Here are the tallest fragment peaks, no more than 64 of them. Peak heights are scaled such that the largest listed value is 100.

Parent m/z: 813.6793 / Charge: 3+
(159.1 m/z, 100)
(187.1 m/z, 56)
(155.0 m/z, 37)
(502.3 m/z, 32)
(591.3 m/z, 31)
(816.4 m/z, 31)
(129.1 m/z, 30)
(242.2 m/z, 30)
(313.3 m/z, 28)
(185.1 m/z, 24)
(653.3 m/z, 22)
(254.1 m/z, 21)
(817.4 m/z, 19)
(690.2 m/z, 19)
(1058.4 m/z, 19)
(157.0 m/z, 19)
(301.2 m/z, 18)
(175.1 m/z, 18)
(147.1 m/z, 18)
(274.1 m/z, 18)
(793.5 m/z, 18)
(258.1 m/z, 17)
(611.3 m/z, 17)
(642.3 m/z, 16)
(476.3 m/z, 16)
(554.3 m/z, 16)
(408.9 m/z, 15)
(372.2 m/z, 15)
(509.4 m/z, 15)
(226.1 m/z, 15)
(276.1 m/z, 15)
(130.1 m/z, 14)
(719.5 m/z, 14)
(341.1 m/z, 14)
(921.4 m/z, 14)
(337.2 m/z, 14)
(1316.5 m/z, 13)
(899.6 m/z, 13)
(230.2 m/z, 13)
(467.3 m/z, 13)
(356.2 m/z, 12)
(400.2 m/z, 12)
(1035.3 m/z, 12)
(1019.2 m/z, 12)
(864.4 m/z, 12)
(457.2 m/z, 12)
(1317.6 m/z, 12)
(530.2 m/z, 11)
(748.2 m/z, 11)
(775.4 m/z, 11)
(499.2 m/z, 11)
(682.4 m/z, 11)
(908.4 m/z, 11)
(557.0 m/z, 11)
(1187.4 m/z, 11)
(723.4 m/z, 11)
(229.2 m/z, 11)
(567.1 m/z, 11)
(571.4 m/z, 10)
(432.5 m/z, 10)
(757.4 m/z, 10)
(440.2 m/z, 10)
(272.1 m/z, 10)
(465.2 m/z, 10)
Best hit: unidentified
Neutral mass: 2438.016 Da

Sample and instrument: The sample is from Mus musculus. Instrument | Orbitrap Fusion Lumos. Fragment m/z values are accurate only to about 0.5.